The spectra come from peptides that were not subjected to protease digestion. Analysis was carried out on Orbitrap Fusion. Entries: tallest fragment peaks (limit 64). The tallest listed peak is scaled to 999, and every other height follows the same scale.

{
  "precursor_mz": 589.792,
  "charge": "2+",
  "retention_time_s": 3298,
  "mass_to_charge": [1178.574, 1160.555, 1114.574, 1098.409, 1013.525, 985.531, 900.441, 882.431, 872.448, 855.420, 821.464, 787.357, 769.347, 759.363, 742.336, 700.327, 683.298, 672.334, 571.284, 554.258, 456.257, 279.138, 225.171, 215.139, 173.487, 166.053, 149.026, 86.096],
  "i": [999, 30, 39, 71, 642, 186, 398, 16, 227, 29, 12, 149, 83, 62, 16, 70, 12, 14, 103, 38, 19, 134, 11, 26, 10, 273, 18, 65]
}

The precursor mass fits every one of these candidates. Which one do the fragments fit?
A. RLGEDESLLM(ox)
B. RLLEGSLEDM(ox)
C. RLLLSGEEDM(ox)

The answer is A. Ion types: b and y; matched: 8 for A, 2 for B and 2 for C.

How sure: confident, 99%
Peak annotations: 166.05 -> y1 | 279.14 -> y2 | 456.26 -> b4 | 571.28 -> b5 | 700.33 -> b6 | 787.36 -> b7 | 900.44 -> b8 | 1013.53 -> b9 | 215.14 -> y2-CH4SO | 554.26 -> b5-NH3 | 683.30 -> b6-NH3 | 769.35 -> b7-H2O | 882.43 -> b8-H2O | 672.33 -> a6 | 759.36 -> a7 | 872.45 -> a8 | 985.53 -> a9 | 1178.57 -> precursor | 86.10 -> immonium L/I